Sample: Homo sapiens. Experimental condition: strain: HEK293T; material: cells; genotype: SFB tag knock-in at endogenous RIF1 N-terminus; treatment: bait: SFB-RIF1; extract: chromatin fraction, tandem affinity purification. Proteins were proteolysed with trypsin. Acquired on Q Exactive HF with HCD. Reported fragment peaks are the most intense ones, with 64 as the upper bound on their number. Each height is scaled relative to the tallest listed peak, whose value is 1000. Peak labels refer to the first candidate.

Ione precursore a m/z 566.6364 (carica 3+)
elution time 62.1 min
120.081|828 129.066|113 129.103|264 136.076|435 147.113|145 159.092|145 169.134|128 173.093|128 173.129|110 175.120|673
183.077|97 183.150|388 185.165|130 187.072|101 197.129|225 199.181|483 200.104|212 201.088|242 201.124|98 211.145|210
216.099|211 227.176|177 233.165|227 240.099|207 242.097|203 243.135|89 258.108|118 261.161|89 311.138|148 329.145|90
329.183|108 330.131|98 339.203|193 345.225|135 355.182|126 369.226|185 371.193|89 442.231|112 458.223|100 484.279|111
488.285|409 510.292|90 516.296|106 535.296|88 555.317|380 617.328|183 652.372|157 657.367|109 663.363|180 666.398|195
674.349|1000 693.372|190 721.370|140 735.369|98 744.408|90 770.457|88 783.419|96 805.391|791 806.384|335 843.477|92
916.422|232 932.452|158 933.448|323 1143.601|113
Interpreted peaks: y1 (175.120), y3 (345.225), y4 (488.285), y5 (617.328), y6 (674.349), y7 (805.391), y8 (933.448), b2 (227.176), b4 (484.279), b5 (555.317), b6 (652.372), y8-NH3 (916.422), y8-H2O^2+ (458.223), a2 (199.181), internal-EQA-H2O (311.138), internal-EQA (329.145), internal-GEE[Methyl] (330.131), internal-PIQ (339.203), internal-IEQ (371.193), internal-IEQA (442.231)
Sequence: LIEQAPIQMGEE[Methyl]AVR (confidence 90%)
Modified residues: methylation on E12 | Molecular formula: C73H124N20O24S | Calculated monoisotopic mass: 1696.8818 Da | Precursor mass error: +3.3 ppm | Cleavages seen: 11 of 14 | Precursor neutral mass: 1696.887 Da | Order not shown by the fragments: E3-Q4, A13-V14